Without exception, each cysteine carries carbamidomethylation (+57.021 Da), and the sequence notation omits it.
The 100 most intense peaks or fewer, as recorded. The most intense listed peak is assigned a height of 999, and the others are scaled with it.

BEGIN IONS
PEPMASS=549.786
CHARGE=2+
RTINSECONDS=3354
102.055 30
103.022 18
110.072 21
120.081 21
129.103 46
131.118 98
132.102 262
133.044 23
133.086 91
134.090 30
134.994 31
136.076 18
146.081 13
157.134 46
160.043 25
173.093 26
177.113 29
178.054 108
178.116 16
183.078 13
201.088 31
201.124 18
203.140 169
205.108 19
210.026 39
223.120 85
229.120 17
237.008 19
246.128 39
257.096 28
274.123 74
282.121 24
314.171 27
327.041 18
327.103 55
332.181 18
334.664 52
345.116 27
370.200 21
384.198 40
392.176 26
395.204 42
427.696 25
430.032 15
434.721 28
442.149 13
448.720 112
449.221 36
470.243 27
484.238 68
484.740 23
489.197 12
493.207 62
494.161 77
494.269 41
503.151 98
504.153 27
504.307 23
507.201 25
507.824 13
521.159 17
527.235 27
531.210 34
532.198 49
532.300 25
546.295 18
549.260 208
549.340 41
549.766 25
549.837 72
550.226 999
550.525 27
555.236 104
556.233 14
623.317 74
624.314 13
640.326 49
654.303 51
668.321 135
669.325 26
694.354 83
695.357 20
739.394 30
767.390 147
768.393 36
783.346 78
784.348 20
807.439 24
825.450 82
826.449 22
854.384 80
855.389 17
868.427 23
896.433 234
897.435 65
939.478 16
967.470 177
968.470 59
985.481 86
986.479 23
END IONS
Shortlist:
1. LCGSHLVEAL - 99%
Modifications: only the fixed ones
Molecular formula: C47H79N13O15S
Intensity explained: 42%
Observed mass: 1097.557 Da
Order not shown by the fragments: G3-H5
Peak labels: 102.055 is immonium E, 110.072 is immonium H, 132.102 is y(1)+, 133.044 is immonium C(cam), 173.093 is int(EA-CO), 183.078 is int(EA-H2O), 201.088 is int(EA), 201.124 is int(VE-CO), 203.140 is y(2)+, 229.120 is int(VE), 246.128 is a(2)+, 274.123 is b(2)+, 282.121 is int(GSH), 314.171 is y(3)-H2O+, 332.181 is y(3)+, 334.664 is b(6)++, 384.198 is b(7)++, 395.204 is int(GSHL), 442.149 is int(CGSH), 448.720 is b(8)++, 449.221 is b(8)++ isotope, 484.238 is b(9)++, 484.740 is b(9)++ isotope, 555.236 is b(5)+, 640.326 is a(6)+, 668.321 is b(6)+, 669.325 is b(6)+ isotope, 739.394 is a(7)+, 767.390 is b(7)+, 768.393 is b(7)+ isotope, 807.439 is y(8)-H2O+, 825.450 is y(8)+, 826.449 is y(8)+ isotope, 896.433 is b(8)+, 897.435 is b(8)+ isotope, 939.478 is a(9)+, 967.470 is b(9)+, 968.470 is b(9)+ isotope, 985.481 is y(9)+, 986.479 is y(9)+ isotope

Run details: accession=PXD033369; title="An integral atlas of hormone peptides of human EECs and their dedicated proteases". This sample is of Homo sapiens origin. The sample: genotype: wild type. Digestion enzyme: none used. Measured on Orbitrap Exploris 480.